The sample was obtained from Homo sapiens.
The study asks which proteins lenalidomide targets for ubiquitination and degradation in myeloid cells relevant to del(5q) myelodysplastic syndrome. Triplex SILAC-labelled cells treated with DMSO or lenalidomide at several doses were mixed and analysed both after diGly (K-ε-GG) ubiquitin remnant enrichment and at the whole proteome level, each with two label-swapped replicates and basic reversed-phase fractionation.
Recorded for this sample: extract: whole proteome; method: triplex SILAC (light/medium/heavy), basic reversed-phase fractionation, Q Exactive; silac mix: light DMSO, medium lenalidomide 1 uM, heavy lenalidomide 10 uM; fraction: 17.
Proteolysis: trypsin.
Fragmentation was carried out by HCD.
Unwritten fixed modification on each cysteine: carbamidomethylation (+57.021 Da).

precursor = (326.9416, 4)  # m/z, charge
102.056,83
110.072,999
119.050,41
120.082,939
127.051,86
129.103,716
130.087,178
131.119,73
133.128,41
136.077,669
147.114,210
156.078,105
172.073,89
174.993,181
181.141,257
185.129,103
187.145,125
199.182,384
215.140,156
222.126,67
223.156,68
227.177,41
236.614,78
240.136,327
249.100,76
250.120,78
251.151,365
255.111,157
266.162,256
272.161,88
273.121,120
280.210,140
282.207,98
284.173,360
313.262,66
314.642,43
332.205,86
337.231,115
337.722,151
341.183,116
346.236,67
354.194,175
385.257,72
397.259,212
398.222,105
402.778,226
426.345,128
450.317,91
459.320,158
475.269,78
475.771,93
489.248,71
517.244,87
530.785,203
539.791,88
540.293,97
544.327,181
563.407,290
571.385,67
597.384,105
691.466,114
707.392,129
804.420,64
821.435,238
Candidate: LIEKNYFLHK
Probability correct: 99%
Competing matches: none in contention
Formula: C63H97N15O15; Theoretical neutral mass: 1303.7289 Da; Precursor error: +6.5 ppm; Taxon: Homo sapiens; Observed mass: 1303.737 Da; Stretches of unproven order: none
Annotated peaks: 102.056 (immonium E) | 110.072 (immonium H) | 120.082 (immonium F) | 129.103 (y1-H2O) | 130.087 (y1-NH3) | 136.077 (immonium Y) | 147.114 (y1) | 199.182 (a2) | 223.156 (int LH-CO) | 227.177 (b2) | 251.151 (int LH) | 266.162 (y2-H2O) | 284.173 (y2) | 397.259 (y3) | 398.222 (int FLH) | 475.269 (y7(2+)) | 475.771 (y7(2+) iso1) | 530.785 (y8-H2O(2+)) | 539.791 (y8(2+)) | 540.293 (y8(2+) iso1) | 544.327 (y4) | 707.392 (y5) | 821.435 (y6)